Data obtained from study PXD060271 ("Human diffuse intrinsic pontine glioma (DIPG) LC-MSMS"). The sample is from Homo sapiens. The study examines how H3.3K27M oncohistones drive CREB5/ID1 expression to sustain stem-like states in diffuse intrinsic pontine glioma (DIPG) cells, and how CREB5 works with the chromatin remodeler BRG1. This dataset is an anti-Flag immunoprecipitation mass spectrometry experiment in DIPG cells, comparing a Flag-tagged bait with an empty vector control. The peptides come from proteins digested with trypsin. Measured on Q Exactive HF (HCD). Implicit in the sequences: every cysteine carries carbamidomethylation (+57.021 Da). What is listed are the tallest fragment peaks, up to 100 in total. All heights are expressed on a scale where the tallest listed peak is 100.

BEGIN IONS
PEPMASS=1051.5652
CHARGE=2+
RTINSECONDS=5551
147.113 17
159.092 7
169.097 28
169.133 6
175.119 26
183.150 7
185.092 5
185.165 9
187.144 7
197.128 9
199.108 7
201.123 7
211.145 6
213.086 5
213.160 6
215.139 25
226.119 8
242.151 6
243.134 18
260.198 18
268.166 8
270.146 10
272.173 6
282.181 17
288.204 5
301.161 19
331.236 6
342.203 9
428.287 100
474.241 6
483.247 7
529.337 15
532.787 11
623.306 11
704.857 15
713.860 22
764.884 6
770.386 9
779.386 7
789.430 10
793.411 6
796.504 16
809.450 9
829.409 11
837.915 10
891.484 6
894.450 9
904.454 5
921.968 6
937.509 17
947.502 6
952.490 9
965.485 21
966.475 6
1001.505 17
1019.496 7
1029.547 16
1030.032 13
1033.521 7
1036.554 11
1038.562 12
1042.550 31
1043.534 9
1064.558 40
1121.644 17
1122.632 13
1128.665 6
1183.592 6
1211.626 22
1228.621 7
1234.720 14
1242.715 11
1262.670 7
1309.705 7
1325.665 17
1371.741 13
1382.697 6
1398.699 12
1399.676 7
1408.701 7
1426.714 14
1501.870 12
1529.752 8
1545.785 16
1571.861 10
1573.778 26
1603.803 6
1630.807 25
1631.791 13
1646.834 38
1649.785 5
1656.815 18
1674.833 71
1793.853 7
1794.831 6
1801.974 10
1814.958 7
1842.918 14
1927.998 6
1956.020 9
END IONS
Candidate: SGRPTFFTAVFNTFTPAIK
Assignment confidence: 99%
PTMs: none
Monoisotopic mass: 2101.0997 Da
Matched intensity: 56%
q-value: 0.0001
Taxon: Homo sapiens
Neutral mass: 2101.116 Da
Order not fixed by the main ion series: S1-R3, P4-F7
Ions assigned: [(147.113, "y1"), (169.097, "int PA"), (199.108, "int PT"), (260.198, "y2"), (270.146, "int TPA"), (282.181, "int PAI"), (301.161, "b3"), (331.236, "y3"), (428.287, "y4"), (474.241, "b9-H2O²⁺"), (483.247, "b9²⁺"), (529.337, "y5"), (532.787, "b10²⁺"), (704.857, "b13-H2O²⁺"), (713.860, "b13²⁺"), (793.411, "b7"), (829.409, "b15-NH3²⁺"), (837.915, "b15²⁺"), (891.484, "y8"), (894.450, "b8"), (921.968, "b17²⁺"), (965.485, "b9"), (1036.554, "a10"), (1038.562, "y9"), (1042.550, "parent-H2O²⁺"), (1064.558, "b10"), (1211.626, "b11"), (1309.705, "y12"), (1325.665, "b12"), (1408.701, "b13-H2O"), (1426.714, "b13"), (1545.785, "a14"), (1573.778, "b14"), (1646.834, "a15"), (1656.815, "b15-H2O"), (1674.833, "b15"), (1801.974, "y16"), (1842.918, "b17"), (1927.998, "a18"), (1956.020, "b18")]